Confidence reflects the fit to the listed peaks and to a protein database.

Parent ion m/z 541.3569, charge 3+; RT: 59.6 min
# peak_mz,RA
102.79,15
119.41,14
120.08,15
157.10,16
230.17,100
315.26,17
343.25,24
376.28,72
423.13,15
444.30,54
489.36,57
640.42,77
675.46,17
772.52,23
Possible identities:
1. [TMT6plex]-ITPVIPPSVIK[TMT6plex] (confidence 99%)
Mods: a TMT 6/10/11-plex tag on the N-terminus and a TMT 6/10/11-plex tag on K11
Molecular formula: C72[13C]8H138N14[15N]2O18
Calculated monoisotopic mass: 1621.0584 Da
Precursor mass error: -5.9 ppm
Protein's organism: Danio rerio
Order not fixed by the main ion series: P3-V4, I5-P6, S8-V9
Labelled peaks: tag ion at 230.17, a(1)+ at 315.26, b(1)+ at 343.25, y(1)+ at 376.28, b(2)+ at 444.30, y(2)+ at 489.36, b(4)+ at 640.42, y(4)+ at 675.46, y(5)+ at 772.52

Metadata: This one is from Danio rerio. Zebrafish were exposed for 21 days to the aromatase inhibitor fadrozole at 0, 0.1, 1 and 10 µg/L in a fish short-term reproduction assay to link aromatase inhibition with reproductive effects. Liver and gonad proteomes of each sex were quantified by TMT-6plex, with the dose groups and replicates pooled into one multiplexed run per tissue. The sample: material: testis; time: 21 days exposure. Proteins were digested with trypsin. MS used: Q Exactive.